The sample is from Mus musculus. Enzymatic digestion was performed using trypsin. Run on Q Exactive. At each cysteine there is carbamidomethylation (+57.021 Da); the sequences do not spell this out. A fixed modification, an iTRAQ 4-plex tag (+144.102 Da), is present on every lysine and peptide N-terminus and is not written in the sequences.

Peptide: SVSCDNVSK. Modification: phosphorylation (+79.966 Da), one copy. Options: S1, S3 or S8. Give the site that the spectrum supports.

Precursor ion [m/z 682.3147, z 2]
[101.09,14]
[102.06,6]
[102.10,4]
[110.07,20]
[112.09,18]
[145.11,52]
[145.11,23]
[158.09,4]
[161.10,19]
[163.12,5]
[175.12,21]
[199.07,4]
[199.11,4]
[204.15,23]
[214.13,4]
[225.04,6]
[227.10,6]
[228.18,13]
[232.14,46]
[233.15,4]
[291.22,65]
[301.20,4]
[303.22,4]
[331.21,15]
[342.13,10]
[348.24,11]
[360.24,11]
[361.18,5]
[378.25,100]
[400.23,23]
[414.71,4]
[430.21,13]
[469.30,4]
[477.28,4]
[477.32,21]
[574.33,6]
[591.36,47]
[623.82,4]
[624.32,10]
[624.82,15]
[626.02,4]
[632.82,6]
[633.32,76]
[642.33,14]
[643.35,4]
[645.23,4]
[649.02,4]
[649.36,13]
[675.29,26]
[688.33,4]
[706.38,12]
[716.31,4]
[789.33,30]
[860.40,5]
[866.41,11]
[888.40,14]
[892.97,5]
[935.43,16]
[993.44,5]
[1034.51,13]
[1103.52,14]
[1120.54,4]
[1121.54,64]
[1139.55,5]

Localized to S3: SVS(ph)CDNVSK. For b1 at 232.14 and b2 at 331.21, S3 gives a match and placement on S1 gives none. The modification must be on S3, not on S8, to fit y2 at 378.25, y3 at 477.32 and y4 at 591.36.

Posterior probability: 0.99
Interpreted peaks:
mz,ion
378.25,y2
633.32,p-H3PO4²⁺
291.22,y1
145.11,intact tag
591.36,y4
232.14,b1
789.33,b6-H3PO4
675.29,b5-H3PO4
400.23,b3-H3PO4
204.15,a1
477.32,y3
935.43,y7-H3PO4
331.21,b2
888.40,b7-H3PO4
1034.51,y8-H3PO4
706.38,y5
360.24,y2-H2O
866.41,y6
574.33,y4-NH3
303.22,a2